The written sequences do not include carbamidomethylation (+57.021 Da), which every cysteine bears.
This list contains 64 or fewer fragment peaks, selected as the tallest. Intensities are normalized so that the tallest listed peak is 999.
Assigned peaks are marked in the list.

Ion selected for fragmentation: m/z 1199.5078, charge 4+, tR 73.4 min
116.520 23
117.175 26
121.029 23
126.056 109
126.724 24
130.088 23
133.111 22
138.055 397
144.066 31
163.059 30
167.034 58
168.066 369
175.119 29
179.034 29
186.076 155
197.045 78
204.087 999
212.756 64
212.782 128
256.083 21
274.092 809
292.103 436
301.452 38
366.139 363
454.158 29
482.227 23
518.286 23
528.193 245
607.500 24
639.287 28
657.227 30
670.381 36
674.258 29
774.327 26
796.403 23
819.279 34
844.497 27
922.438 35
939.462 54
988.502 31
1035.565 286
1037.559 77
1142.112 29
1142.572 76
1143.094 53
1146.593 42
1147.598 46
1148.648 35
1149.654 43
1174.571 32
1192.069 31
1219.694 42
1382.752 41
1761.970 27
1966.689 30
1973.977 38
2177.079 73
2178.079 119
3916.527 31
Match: no peptide assigned
Observed mass: 4794.002 Da

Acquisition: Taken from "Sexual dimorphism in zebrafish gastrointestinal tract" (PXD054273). The sample material stems from Danio rerio. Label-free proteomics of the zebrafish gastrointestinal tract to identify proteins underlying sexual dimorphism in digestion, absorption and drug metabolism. Sample conditions: material: gastrointestinal tract. Protein digestion was performed with trypsin. Tandem mass spectra were obtained on Q Exactive HF by means of HCD fragmentation.